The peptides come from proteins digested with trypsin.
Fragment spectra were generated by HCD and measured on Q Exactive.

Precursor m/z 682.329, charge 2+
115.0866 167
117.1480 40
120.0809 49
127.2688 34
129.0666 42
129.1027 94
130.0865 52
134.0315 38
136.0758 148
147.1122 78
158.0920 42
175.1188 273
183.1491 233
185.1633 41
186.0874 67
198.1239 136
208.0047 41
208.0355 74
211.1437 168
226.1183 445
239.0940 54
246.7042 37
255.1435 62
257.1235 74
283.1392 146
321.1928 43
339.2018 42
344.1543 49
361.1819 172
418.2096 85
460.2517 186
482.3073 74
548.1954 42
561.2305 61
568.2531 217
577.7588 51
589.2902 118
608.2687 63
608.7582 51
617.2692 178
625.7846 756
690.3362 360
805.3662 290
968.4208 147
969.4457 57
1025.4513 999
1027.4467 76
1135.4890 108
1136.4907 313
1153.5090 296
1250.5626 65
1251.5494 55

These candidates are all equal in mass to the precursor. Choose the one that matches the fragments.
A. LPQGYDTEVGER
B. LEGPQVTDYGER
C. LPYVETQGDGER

A, sequence LPQGYDTEVGER.

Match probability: 0.99
What each peak is:
mz,ion
136.08,imm. Y
158.09,y1-17
175.12,y1
183.15,a2
186.09,int(QG)
198.12,int(PQ-28)
211.14,b2
226.12,int(PQ)
283.14,int(PQG)
321.19,b3-18
339.20,b3
344.15,y3-17
361.18,y3
460.25,y4
561.23,int(PQGYD)
568.25,y10-18(2+)
589.29,y5
617.27,y11-17(2+)
625.78,y11(2+)
690.34,y6
805.37,y7
968.42,y8
1025.45,y9
1135.49,y10-18
1136.49,y10-17
1153.51,y10
1250.56,y11